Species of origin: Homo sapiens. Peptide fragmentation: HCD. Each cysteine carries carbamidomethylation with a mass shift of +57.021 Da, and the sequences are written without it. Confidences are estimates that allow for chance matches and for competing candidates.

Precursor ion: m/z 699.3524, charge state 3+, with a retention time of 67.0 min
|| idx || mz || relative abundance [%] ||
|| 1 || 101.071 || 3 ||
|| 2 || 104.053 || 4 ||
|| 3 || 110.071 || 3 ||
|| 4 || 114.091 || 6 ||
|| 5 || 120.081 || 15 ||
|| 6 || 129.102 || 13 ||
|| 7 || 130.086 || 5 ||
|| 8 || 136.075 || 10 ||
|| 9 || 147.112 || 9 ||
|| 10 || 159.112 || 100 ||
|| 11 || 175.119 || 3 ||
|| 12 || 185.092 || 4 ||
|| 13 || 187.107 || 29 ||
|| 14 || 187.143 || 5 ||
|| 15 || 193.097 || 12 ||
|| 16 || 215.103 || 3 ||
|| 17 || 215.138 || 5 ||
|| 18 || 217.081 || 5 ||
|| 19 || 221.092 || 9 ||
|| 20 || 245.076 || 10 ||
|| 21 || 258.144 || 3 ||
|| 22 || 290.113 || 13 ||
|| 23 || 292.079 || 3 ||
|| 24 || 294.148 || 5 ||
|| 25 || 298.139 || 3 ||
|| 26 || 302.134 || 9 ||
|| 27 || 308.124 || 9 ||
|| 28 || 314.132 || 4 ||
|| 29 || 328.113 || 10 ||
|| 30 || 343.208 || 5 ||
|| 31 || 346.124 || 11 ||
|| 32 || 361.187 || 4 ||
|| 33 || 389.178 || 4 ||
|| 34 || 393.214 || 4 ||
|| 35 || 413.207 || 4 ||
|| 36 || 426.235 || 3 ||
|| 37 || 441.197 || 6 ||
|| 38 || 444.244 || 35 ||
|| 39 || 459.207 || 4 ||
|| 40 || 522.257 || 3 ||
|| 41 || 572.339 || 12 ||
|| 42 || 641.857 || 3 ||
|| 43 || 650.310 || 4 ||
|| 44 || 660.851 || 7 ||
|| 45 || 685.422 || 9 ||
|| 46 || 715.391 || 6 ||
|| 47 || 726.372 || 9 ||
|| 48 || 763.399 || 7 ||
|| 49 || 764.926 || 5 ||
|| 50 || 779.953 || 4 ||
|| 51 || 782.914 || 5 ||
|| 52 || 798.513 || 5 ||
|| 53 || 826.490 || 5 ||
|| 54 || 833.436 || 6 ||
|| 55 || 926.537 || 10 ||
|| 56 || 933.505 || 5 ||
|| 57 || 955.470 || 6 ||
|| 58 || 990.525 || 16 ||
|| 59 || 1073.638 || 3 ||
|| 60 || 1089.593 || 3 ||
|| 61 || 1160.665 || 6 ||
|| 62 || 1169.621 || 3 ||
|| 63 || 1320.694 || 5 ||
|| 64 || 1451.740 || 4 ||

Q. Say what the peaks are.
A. 147.112 y1 +K | 444.244 y4 +PAE | 572.339 y5 +K | 685.422 y6 +L | 798.513 y7 +I | 1073.638 y9 +FQ | 1160.665 y10 +S | 1320.694 y11 +C | 660.851 y11++ | 1451.740 y12 +M | 726.372 y12++ | 782.914 y13++ +L | 833.436 y14++ +T | 955.470 y16++ +DE | 187.107 b2 +SV | 302.134 b3 +D | 129.102 y1-H2O | 130.086 y1-NH3 | 258.144 y2-H2O | 426.235 y4-H2O | 159.112 a2 | 187.143 internal TL-CO | 215.103 internal VD | 215.138 internal TL | 217.081 internal DE-CO | 245.076 internal DE | 292.079 internal MC | 298.139 internal PAE | 328.113 internal DET-H2O | 346.124 internal DET | 459.207 internal DETL | 101.071 Imm-Q | 104.053 Imm-M | 120.081 Imm-F

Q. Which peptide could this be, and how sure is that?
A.
1) SVDETLMCSFQILKPAEK, 99%

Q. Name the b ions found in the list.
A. b2 and b3.

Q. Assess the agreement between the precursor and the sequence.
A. The calculated m/z comes out at 699.3516, for an error of +1.1 ppm.

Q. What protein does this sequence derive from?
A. Serine/threonine-protein phosphatase PP1-gamma catalytic subunit (PPP1CC, P36873), residues 284 to 301.

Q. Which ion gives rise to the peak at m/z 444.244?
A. The m/z 444.244 peak is y4, meaning the last 4 residues (PAEK), charge 1+.